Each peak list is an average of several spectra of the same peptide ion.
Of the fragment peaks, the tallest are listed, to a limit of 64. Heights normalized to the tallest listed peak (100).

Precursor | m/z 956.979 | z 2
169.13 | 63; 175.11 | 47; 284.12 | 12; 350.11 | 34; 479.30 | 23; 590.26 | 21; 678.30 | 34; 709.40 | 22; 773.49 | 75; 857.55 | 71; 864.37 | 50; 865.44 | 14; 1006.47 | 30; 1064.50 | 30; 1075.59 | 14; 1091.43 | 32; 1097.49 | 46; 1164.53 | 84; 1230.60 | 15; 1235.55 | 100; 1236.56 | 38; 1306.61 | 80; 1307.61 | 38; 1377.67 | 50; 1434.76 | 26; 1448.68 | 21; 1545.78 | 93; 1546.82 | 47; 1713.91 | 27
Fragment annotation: y1 175.11 | b4-H2O 350.11 | b7-NH3 or y5-NH3 590.26 | y6 or b8 678.30 | y17²⁺ 773.49 | y19²⁺ 857.55 | y8 864.37 | y8 iso1 865.44 | y10 1006.47 | y12 1164.53 | y13 1235.55 | y13 iso1 1236.56 | y14 1306.61 | y14 iso1 1307.61 | y15 1377.67 | a18 1434.76 | y16 1448.68 | y17 1545.78 | y17 iso1 1546.82 | y19 1713.91
Best hit: QAPAPAAAATGAAGEAVGEFR
Certainty: 0.99
Alternatives: none
Modifications: none
Formula: C82H129N25O28
Matched intensity: 79%
Stretches of unproven order: Q1-A2, P3-A4, T10-G11, G14-F20

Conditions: The sample analysed here came from Zea mays. MS/MS fragmentation: HCD. Expect fragment mass errors of up to 0.5 m/z.